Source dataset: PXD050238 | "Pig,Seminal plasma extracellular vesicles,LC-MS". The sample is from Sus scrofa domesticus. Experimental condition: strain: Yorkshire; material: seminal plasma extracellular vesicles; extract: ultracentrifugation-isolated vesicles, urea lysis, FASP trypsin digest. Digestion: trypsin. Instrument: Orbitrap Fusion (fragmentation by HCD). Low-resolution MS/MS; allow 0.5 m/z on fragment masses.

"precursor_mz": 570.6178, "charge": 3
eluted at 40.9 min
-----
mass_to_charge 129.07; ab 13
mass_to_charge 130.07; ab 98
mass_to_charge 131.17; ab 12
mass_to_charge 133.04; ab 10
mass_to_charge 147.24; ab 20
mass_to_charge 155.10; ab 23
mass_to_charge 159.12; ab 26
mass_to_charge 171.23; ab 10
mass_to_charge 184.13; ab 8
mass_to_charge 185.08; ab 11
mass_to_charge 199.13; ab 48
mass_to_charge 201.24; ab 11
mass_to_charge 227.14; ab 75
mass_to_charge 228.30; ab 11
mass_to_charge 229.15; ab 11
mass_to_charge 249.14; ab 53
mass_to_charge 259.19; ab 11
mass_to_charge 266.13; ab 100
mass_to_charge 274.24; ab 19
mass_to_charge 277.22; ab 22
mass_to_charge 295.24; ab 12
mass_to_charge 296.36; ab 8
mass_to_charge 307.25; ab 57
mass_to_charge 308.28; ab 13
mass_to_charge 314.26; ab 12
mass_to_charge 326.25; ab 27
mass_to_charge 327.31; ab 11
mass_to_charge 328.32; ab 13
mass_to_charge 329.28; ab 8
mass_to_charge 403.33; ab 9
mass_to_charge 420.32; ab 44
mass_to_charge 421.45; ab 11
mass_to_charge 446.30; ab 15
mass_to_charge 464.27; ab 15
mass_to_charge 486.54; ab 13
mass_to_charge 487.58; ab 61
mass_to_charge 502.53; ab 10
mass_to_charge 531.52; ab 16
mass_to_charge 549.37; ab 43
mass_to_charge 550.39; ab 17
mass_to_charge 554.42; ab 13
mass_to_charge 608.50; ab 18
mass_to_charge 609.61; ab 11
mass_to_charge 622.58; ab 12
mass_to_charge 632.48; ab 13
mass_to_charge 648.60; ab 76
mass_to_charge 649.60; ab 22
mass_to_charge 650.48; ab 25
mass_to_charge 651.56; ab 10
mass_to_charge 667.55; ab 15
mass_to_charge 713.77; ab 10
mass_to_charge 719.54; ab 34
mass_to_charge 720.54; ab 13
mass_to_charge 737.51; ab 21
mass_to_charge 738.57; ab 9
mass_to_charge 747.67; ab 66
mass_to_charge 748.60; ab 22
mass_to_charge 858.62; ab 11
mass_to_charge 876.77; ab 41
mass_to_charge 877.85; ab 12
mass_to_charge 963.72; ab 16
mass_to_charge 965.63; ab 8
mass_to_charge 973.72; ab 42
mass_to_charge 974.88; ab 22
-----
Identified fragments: 147.24 -> y_1, 307.25 -> y_2, 420.32 -> y_3, 549.37 -> y_4, 648.60 -> y_5, 747.67 -> y_6, 876.77 -> y_7, 973.72 -> y_8, 487.58 -> y_8++, 266.13 -> b_2, 464.27 -> b_4, 650.48 -> b_5, 737.51 -> b_6, 963.72 -> b_8, 403.33 -> y_3-NH3, 446.30 -> b_4-H2O, 632.48 -> b_5-H2O, 719.54 -> b_6-H2O, 159.12 -> Imm-W, 421.45 -> y_3 isotope, 550.39 -> y_4 isotope, 649.60 -> y_5 isotope, 651.56 -> b_5 isotope, 720.54 -> b_6-H2O isotope, 738.57 -> b_6 isotope, 748.60 -> y_6 isotope, 877.85 -> y_7 isotope, 974.88 -> y_8 isotope
Candidate: HQPTWSPEVVELC[+57.0215]K (confidence 0.99)
Explained intensity: 56%
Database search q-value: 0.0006
Taxon: Sus scrofa
Residues whose order the peaks leave open: H1-Q2, P3-T4